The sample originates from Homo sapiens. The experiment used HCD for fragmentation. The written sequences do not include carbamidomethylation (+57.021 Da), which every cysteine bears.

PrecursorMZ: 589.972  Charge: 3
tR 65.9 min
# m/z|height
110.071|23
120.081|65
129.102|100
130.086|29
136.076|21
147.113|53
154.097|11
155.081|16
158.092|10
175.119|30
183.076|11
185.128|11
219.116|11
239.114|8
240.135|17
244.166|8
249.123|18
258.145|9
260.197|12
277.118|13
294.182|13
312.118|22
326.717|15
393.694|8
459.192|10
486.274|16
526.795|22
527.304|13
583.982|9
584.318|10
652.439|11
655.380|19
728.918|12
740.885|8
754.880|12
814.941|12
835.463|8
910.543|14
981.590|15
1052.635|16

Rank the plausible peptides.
{"[Gln->pyro-Glu]-QAEFEKAAEEVRHLK": 0.99}

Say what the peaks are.
mz,ion
129.102,y1-H2O
120.081,imm. F
147.113,y1
130.086,y1-NH3
110.071,imm. H
526.795,y9²⁺
312.118,b3
155.081,a2
326.717,y5²⁺
260.197,y2
183.076,b2
459.192,b4

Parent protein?
Acyl-CoA-binding protein (DBI, P07108), residues 3 to 17.